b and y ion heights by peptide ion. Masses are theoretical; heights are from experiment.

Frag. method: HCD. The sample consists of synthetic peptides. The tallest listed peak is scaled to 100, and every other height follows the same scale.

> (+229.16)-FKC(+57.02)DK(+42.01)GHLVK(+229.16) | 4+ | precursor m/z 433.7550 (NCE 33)
253.1704	5	b2 2+
333.1858	5	b3 2+
363.2472	26	y4 2+
376.2757	97	y1
382.1972	2	b7 3+
391.7579	16	y5 2+
409.8954	9	y8 3+
475.3441	100	y2
476.8107	45	y6 2+
505.3336	58	b2
534.3242	45	y7 2+
572.7922	5	b7 2+
588.4282	62	y3
614.3395	74	y8 2+
725.4871	11	y4
782.5086	14	y5
1007.5182	2	b6

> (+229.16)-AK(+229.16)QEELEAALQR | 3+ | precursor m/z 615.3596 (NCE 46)
175.1190	85	y1
301.2073	24	b1
303.1775	12	y2
329.7362	11	b2 2+
393.7655	12	b3 2+
416.2616	9	y3
458.2868	35	b4 2+
487.2987	15	y4
522.8081	100	b5 2+
558.3358	45	y5
579.3502	55	b6 2+
643.8715	96	b7 2+
658.4652	3	b2
679.3900	25	b8 2+
687.3784	15	y6
714.9086	4	b9 2+
772.4357	3	y11 2+
786.5238	2	b3
800.4625	20	y7
915.5664	3	b4
929.5051	15	y8
1044.6090	6	b5
1058.5476	10	y9
1157.6930	3	b6
1186.6062	7	y10
1286.7356	2	b7
1357.7727	2	b8

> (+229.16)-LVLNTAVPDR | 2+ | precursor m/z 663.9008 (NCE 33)
175.1190	100	y1
343.2543	54	b1
387.1987	32	y3
442.3227	40	b2
486.2671	6	y4
555.4067	21	b3
557.3042	7	y5
658.3519	9	y6
669.4497	17	b4
770.4974	14	b5
772.3948	18	y7
841.5345	38	b6
885.4789	28	y8
940.6029	45	b7
984.5472	35	y9
1152.6826	24	b9

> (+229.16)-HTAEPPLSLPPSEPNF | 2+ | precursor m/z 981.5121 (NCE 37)
166.0863	1	y1
280.1292	13	y2
367.2291	16	b1
377.1819	35	y3
468.2768	13	b2
506.2245	1	y4
531.7927	2	b8 2+
539.3139	20	b3
668.3565	100	b4
690.3093	6	y6
765.4092	10	b5
787.3621	48	y7
975.5461	6	b7
1062.5781	12	b8
1175.6622	9	b9

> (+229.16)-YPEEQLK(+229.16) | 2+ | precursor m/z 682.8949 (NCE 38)
376.2757	54	y1
393.2336	100	b1
486.7818	5	y6 2+
489.3598	26	y2
490.2863	3	b2
617.4184	16	y3
619.3289	8	b3
746.4610	15	y4
748.3715	9	b4
875.5035	6	y5
876.4301	8	b5
972.5563	56	y6
989.5141	4	b6

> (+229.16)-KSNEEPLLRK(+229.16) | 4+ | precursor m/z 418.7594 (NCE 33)
266.6920	2	y2 2+
285.8708	3	y5 3+
323.2341	6	y3 2+
376.2757	19	y1
379.7761	7	y4 2+
428.3025	100	y5 2+
445.2972	11	b2
492.8238	24	y6 2+
557.3451	25	y7 2+
559.3401	9	b3
614.3666	8	y8 2+
688.3827	3	b4

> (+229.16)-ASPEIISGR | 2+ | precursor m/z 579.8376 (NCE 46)
175.1190	30	y1
232.1404	7	y2
301.2073	24	b1
319.1725	9	y3
388.2393	30	b2
432.2565	7	y4
545.3406	19	y5
614.3347	100	b4
674.3832	5	y6
727.4188	25	b5
771.4359	16	y7
840.5028	4	b6
858.4680	10	y8

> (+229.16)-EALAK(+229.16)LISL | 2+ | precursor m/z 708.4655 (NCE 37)
219.1339	4	y2
332.2180	1	y3
359.2128	31	b1
430.2499	24	b2
486.3181	55	b5 2+
529.3627	7	y8 2+
542.8602	100	b6 2+
599.4022	95	b7 2+
614.3711	17	b4
642.9182	37	b8 2+
802.5599	8	y5
873.5970	11	y6
971.6290	2	b5
986.6812	8	y7
1057.7183	13	y8
1084.7130	2	b6

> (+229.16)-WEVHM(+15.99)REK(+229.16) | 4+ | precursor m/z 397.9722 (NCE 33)
315.8428	15	y5 3+
331.2133	8	y3 2+
348.8656	5	y6 3+
376.2757	14	y1
391.2133	6	b4 2+
404.7310	20	y4 2+
416.2495	29	b1
473.2605	31	y5 2+
505.3183	6	y2
522.7947	6	y6 2+
545.2921	100	b2
587.3160	5	y7 2+
644.3605	25	b3

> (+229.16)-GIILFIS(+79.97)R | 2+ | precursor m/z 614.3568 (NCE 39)
175.1190	36	y1
287.1917	25	b1
400.2757	50	b2
513.3598	74	b3
626.4438	100	b4
773.5123	52	b5
886.5963	8	b6